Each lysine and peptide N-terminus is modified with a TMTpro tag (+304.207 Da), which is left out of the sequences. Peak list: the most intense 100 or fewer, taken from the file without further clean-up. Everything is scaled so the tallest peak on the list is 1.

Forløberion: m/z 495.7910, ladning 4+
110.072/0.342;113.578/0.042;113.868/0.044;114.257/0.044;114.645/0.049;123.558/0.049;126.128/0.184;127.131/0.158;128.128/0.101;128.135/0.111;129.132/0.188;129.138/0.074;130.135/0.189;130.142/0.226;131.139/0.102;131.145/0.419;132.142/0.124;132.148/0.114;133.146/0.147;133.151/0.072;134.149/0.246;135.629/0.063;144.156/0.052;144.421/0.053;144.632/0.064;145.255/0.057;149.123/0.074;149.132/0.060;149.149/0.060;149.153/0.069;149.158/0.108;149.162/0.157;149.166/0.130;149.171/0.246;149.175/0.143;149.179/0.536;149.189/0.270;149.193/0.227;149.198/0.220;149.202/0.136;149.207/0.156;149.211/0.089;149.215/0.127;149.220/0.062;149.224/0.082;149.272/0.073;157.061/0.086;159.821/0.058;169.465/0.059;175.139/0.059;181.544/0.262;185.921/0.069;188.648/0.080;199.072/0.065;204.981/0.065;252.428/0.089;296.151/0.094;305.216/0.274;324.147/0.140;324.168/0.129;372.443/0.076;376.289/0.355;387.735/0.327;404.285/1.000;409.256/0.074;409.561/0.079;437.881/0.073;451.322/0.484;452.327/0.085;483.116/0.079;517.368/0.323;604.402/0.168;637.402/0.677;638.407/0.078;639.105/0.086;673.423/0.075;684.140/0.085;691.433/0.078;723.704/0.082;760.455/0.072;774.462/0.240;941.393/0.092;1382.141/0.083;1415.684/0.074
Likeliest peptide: VLSSSEISVHWK (0.99)
Elemental formula: C78[13C]14H148N18[15N]4O25 | Monoisotopic mass: 1979.1337 Da | Share of listed intensity explained: 58% | Precursor neutral mass: 1979.135 Da
Explained peaks:
- 404.285: b1
- 637.402: y2
- 451.322: y1
- 131.145: reporter ion
- 376.289: a1
- 110.072: imm H
- 387.735: y3++
- 517.368: b2
- 305.216: tag ion
- 134.149: reporter ion
- 774.462: y3
- 130.142: reporter ion
- 130.135: reporter ion
- 129.132: reporter ion
- 126.128: reporter ion
- 604.402: b3
- 127.131: reporter ion
- 133.146: reporter ion
- 324.147: internal HW
- 324.168: internal SVH
- 132.142: reporter ion
- 132.148: reporter ion
- 128.135: reporter ion
- 131.139: reporter ion
- 128.128: reporter ion
- 296.151: internal HW-CO
- 452.327: y1 isotope
- 638.407: y2 isotope
- 691.433: b4
- 673.423: b4-H2O
- 129.138: reporter ion
- 133.151: reporter ion
- 760.455: b5-H2O

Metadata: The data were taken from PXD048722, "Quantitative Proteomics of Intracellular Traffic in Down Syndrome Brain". The biological material was derived from Mus musculus. Cleaved with trypsin. Analysis was carried out on Orbitrap Fusion.